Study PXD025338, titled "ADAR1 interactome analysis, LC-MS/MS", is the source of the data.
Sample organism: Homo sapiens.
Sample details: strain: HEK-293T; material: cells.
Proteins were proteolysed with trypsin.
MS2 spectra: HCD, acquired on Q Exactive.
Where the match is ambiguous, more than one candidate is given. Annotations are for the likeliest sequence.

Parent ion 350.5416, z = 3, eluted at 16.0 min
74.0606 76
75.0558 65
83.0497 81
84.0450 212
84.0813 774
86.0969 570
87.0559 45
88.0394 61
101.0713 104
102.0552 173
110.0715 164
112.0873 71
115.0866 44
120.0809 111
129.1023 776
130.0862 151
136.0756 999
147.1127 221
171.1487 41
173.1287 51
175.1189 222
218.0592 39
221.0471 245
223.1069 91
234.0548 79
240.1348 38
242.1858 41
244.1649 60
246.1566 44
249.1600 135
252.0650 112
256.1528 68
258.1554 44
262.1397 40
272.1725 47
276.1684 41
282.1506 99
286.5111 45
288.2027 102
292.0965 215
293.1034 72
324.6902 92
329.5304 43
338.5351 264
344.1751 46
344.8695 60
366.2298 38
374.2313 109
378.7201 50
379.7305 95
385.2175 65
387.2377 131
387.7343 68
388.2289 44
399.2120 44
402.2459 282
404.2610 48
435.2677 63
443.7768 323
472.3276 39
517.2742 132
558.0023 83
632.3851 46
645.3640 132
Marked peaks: 147.1127 = y1; 74.0606 = y1^2; 244.1649 = y4^2; 379.7305 = y6^2; 443.7768 = y7^2; 282.1506 = b4^2; 388.2289 = b6^2; 129.1023 = y1-H2O; 130.0862 = y1-NH3; 435.2677 = y7-NH3^2; 344.8695 = parent-NH3^3; 385.2175 = internal RDL; 84.0450 = imm. Q-NH3; 84.0813 = imm. K-NH3; 86.0969 = imm. L/I; 88.0394 = imm. D; 101.0713 = imm. Q; 112.0873 = imm. R-NH3; 136.0756 = imm. Y
Best hit: YKRDLVQK, 0.98
Precursor error: +0.0 ppm | Share of listed intensity explained: 54% | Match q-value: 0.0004 | From protein: E3 ubiquitin-protein ligase SMURF2 (SMURF2, Q9HAU4) | Location: 368-375 | Measured neutral mass: 1048.603 Da | Residues whose order the peaks leave open: R3-D4, L5-V6